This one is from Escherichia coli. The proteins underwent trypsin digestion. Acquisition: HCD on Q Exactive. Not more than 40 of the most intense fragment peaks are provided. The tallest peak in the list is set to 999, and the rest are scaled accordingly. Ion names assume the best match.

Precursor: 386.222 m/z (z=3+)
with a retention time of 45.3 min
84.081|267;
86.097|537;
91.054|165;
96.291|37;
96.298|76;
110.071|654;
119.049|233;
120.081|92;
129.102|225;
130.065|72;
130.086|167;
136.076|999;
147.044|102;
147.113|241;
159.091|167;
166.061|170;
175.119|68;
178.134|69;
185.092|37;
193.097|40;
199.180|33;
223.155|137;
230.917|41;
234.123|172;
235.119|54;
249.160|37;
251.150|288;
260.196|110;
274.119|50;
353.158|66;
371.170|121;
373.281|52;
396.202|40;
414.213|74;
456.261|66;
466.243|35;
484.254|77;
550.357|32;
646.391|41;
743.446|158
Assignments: y1 (147.113); y2 (260.196); y3 (373.281); y5 (646.391); y6 (743.446); b3 (414.213); y1-H2O (129.102); y1-NH3 (130.086); b3-H2O (396.202); a2 (249.160); PS internal (185.092); LH-CO internal (223.155); HP internal (235.119); LH internal (251.150); SW internal (274.119); PSW-H2O internal (353.158); PSW internal (371.170); PSWL internal (484.254); Imm-K-NH3 (84.081); Imm-L/I (86.097); Imm-H (110.071); Imm-Y (136.076); Imm-W (159.091)
Leading candidate: YLHPSWLLK, probability 99%
PTMs: none
Elemental formula: C58H85N13O12
Cleavages seen: 5 of 8
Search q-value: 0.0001
From protein: Ribosomal RNA small subunit methyltransferase B (rsmB, Q8XEE5)
Location: 143-151
Species: Escherichia coli